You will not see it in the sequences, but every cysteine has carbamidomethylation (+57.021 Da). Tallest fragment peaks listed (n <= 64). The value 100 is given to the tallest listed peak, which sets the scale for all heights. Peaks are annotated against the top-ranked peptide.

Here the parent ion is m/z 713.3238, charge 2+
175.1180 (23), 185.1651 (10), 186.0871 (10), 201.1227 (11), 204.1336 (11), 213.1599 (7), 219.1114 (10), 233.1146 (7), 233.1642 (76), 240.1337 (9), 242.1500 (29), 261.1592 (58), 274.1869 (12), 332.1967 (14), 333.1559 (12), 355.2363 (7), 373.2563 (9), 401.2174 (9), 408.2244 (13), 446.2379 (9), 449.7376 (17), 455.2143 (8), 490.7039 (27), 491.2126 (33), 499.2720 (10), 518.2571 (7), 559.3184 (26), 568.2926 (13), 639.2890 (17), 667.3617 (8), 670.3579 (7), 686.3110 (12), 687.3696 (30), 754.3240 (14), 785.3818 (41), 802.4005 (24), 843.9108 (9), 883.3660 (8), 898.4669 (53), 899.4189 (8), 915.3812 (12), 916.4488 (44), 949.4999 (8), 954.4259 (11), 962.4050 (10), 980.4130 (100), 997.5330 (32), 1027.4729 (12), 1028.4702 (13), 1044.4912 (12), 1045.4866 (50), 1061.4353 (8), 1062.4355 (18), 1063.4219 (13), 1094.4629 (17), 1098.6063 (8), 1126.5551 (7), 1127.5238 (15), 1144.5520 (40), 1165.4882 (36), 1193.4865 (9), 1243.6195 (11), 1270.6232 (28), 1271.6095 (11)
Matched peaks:
204.1336: y2
408.2244: y4
639.2890: y6
754.3240: y7
883.3660: y8
980.4130: y9
490.7039: y9^2
1094.4629: y10
1165.4882: y11
261.1592: b2
332.1967: b3
446.2379: b4
962.4050: y9-H2O
233.1642: a2
333.1559: int FAN
Putative peptide: IFANPEDCAGFGK, almost certain, 99%
Modifications: only the fixed ones; Molecular formula: C63H92N16O20S; Theoretical neutral mass: 1424.6395 Da; Precursor mass error: -4.5 ppm; Share of listed intensity explained: 34%; Bonds covered: 8 of 12; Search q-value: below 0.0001; Residues the ladder does not order: I1-F2, C8-A9, G10-F11, G12-K13

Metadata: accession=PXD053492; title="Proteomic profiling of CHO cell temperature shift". The sample derives from Cricetulus griseus. Sample details: strain: CHO-K1 (monoclonal antibody producing); material: cells; medium: SFM-II; treatment: temperature shift to 31 °C. Proteolysis was carried out with trypsin. Instrument: Orbitrap Eclipse, HCD.